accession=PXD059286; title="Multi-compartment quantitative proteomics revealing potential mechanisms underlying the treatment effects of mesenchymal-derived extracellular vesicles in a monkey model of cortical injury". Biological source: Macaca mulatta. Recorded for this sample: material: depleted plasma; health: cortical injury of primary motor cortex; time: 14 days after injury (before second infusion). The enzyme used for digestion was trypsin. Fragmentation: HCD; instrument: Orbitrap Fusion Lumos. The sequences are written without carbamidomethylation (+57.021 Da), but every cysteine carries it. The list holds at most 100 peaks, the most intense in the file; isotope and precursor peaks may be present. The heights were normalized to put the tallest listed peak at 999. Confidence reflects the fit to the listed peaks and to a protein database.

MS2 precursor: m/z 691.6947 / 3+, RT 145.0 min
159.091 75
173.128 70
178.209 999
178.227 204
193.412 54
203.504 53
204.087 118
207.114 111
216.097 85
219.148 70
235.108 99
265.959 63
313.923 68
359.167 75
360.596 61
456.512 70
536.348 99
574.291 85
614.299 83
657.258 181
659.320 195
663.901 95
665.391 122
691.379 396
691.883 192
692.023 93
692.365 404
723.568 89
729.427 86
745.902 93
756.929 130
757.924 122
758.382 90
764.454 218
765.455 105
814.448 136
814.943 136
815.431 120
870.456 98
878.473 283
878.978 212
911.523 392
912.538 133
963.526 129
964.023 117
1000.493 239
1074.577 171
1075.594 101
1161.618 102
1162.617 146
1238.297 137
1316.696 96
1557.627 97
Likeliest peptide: ASSQWVVGPSYFVEYLIK (very likely, 90%)
Mods: none
Chemical formula: C100H145N21O27
Precursor error: +0.2 ppm
Intensity explained: 21%
Cleavages seen: 8 of 17
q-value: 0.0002
Stretches of unproven order: A1-V6, G8-P9, Y15-K18
What each peak is: 159.091 immonium W, 536.348 y4, 659.320 b6, 665.391 y5, 758.382 b7, 764.454 y6, 765.455 y6+i, 911.523 y7, 1074.577 y8, 1161.618 y9, 1162.617 y9+i